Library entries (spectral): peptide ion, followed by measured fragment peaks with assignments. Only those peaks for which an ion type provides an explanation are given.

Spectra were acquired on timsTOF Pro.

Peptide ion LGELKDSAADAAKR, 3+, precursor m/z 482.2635
300.16(25) b3+
303.22(18) y2+
413.24(39) b4+
444.57(32) y13+++
445.29(52) y4+
507.77(40) y10-H2O++
516.77(71) y10++
560.31(100) y5+
573.32(20) y11++
631.35(48) y6+
637.83(16) y12++
666.35(40) y13++
702.39(25) y7+
789.42(32) y8+
904.44(29) y9+
Confidence: near certain, 99%